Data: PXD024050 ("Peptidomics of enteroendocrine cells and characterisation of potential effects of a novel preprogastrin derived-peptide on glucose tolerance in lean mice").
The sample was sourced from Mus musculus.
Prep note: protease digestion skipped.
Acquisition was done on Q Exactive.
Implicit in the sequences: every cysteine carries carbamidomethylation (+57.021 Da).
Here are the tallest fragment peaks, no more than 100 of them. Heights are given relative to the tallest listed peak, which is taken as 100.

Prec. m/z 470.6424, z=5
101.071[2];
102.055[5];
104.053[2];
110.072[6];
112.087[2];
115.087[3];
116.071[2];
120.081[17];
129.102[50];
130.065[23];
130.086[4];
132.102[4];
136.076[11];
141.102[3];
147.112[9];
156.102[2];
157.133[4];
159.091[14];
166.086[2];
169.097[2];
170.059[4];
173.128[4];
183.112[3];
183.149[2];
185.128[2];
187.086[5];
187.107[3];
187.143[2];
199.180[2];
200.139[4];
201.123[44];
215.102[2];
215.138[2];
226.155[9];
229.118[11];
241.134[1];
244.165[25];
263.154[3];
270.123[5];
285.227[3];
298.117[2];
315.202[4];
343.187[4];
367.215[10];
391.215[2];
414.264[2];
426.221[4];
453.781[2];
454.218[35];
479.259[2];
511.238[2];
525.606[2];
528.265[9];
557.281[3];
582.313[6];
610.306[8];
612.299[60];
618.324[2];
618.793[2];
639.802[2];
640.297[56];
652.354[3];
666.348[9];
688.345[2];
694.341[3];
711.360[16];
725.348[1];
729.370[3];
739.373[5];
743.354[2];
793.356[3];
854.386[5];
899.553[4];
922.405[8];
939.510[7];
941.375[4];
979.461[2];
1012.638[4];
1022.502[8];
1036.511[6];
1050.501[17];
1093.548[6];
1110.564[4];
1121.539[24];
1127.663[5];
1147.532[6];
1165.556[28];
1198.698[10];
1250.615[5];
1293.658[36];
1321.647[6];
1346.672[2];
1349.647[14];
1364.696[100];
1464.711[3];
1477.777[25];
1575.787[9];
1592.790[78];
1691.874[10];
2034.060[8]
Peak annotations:
  102.055 a_1
  112.087 imm. R-NH3
  129.102 y_1-H2O
  130.086 y_1-NH3
  136.076 imm. Y
  141.102 internal AP-CO
  147.112 y_1
  157.133 internal IA-CO
  159.091 imm. W
  169.097 internal AP
  185.128 internal IA
  187.107 internal VD-CO
  200.139 internal AK
  201.123 internal DI-CO
  215.102 internal VD
  226.155 y_2-H2O
  229.118 internal DI
  244.165 y_2
  298.117 b_2-H2O
  315.202 y_3
  343.187 internal WR
  454.218 b_3-H2O
  557.281 internal RWVD
  640.297 b_4-H2O
  793.356 b_12-NH3++
  854.386 b_6-H2O
  1110.564 y_17++
  1165.556 y_9
  1293.658 y_10
  1346.672 y_11-H2O
  1364.696 y_11
  1477.777 y_12
  1575.787 y_13-NH3
  1691.874 y_14
  2034.060 y_16
Peptide call: EWRWVDIAKECERYLAPK, near certain, 99%
Mods: only the fixed ones
Bond coverage: 10 of 17
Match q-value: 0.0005
Precursor neutral mass: 2348.176 Da